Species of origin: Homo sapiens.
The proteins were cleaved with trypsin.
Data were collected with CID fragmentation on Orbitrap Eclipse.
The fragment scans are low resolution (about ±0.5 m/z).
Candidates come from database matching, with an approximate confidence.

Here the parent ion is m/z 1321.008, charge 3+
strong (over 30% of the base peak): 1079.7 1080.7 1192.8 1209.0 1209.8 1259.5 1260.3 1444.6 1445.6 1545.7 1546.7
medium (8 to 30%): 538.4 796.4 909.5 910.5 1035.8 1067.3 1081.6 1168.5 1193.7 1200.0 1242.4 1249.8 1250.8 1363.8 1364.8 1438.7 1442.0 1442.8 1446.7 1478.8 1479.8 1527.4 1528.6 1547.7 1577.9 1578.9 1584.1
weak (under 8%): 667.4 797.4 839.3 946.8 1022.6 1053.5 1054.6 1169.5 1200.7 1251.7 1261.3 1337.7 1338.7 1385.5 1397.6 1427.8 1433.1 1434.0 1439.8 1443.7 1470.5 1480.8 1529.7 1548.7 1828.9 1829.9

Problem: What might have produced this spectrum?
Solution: (tmtpro)-MNEDTGTDYITPWQLSQVVDGGGIGIIEESK(tmtpro) - high

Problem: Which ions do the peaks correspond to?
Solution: y2 at 538.4, y3 at 667.4, y4 at 796.4, y4 M+1 at 797.4, y5 at 909.5, y5 M+1 at 910.5, y16^2 at 946.8, y6 at 1022.6, b15^2 at 1035.8, b7 at 1053.5, b7 M+1 at 1054.6, y18^2 at 1067.3, y7 at 1079.7, y7 M+1 at 1080.7, b8 at 1168.5, b8 M+1 at 1169.5, y8 or b18^2 at 1192.8, y20^2 at 1209.0, b19^2 at 1242.4, y9 at 1249.8, y21^2 at 1259.5, y11 at 1363.8, y11 M+1 at 1364.8, y23^2 at 1397.6, b24^2 at 1442.0, b10 at 1444.6, b10 M+1 at 1445.6, b25^2 at 1470.5, y12 at 1478.8, y12 M+1 at 1479.8, b11 at 1545.7, b11 M+1 at 1546.7, y13 at 1577.9, y13 M+1 at 1578.9, b13 at 1828.9, b13 M+1 at 1829.9

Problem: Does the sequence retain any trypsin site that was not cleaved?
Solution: Missed cleavages: none.

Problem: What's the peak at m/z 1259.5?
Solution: m/z 1259.5 is y21^2: the last 21 residues (TPWQLSQVVDGGGIGIIEESK), charge 2+.